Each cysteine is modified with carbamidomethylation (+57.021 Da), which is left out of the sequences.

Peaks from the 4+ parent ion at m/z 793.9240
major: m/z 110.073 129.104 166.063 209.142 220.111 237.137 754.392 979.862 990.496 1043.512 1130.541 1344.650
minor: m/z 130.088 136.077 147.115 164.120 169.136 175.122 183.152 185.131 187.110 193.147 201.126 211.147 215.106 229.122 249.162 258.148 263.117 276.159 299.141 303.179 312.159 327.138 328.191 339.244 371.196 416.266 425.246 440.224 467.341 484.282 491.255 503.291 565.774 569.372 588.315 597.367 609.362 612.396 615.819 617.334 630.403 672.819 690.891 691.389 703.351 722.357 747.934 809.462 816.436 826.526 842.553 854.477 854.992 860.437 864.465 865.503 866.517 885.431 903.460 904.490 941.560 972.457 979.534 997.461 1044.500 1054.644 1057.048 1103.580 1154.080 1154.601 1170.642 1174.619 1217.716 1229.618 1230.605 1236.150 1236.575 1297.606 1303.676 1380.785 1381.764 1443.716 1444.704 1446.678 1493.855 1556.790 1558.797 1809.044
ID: VHPLKKYPVDLYYLVDVSASMHNNIEK
Conf.: near certain, 99%
PTMs: none | Chemical formula: C146H226N36O41S | Share of listed intensity explained: 55% | Bond coverage: 16 of 26 | Protein: Integrin beta-8 (ITGB8, P26012) | Organism: Homo sapiens | Observed mass: 3171.667 Da
Fragment annotation:
237.137	b2
1130.541	y10
110.073	imm H
209.142	a2
129.104	y1-H2O
754.392	y6
1344.650	y12
1043.512	y9
972.457	y8
136.077	imm Y
630.403	int(PLKKY)
617.334	y5
276.159	y2
722.357	y13++
1443.716	y13
183.152	int(PL-CO)
339.244	int(PLK)
1229.618	y11
312.159	int(PVD)
211.147	int(PL)
258.148	y2-H2O
147.115	y1
885.431	y7
229.122	int(DL)
865.503	b14++
866.517	b7
328.191	int(VDL)
860.437	y15++
491.255	int(VDLY)
565.774	y10++
201.126	int(DL-CO)
1154.080	y20++
299.141	int(YY-CO)
1556.790	y14
425.246	int(PVDL)
130.088	y1-NH3
327.138	int(YY)
187.110	int(VS)
440.224	int(LYY)
503.291	y4
215.106	int(VD)
979.534	y25+++
467.341	int(PLKK)
672.819	y12++

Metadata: The sample material stems from Homo sapiens. Enzyme used for proteolysis: trypsin. Fragmented using HCD.